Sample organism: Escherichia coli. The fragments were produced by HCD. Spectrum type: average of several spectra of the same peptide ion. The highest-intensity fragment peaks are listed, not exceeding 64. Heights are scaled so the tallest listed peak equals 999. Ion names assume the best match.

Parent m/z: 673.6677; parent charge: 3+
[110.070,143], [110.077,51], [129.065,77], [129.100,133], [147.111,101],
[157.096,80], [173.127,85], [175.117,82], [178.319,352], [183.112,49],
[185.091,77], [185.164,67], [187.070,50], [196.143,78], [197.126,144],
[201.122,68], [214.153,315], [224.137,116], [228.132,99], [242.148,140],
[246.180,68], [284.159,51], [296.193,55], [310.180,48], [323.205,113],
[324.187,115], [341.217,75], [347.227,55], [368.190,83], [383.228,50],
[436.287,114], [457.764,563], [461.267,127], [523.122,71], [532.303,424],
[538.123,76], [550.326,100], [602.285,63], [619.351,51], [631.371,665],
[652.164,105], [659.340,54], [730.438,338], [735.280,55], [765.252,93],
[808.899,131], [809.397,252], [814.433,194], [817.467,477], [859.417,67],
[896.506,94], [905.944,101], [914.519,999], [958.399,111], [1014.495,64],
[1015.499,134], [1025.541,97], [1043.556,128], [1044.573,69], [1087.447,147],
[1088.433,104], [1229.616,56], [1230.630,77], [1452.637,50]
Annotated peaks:
y1-18	129.100
y1	147.111
PS-28 internal	157.096
TV-28 internal	173.127
TV-18 internal	183.112
PS internal	185.091
GE internal	187.070
TV internal	201.122
a2	214.153
b2-18	224.137
LN internal	228.132
b2	242.148
y2	246.180
PSV internal	284.159
b3-18	323.205
b3-17	324.187
b3	341.217
y3	347.227
PSVV internal	383.228
b4-18	436.287
y9^2	457.764
y4	461.267
NC(cys)GE internal	523.122
y5	532.303
C(cys)GEE internal	538.123
b5-18	550.326
y6	631.371
y7	730.438
y8	817.467
y9-18	896.506
y9	914.519
b8-18	958.399
y10-18	1025.541
y10	1043.556
y10+i	1044.573
b9-18	1087.447
b9-17	1088.433
y12	1229.616
y12+i	1230.630
Rank 1: QIVLNC(cys)GEEPSVVANTVK [99%]
Formula: C84H143N23O30S2 | Matched intensity: 72% | Backbone bonds with an ion: 13 of 17 | From protein: Chaperonin GroEL (groEL, P0A6F5) | Protein positions: 453-470 | Organism: Escherichia coli | Residues the ladder does not order: Q1-I2, L4-C6, G7-E8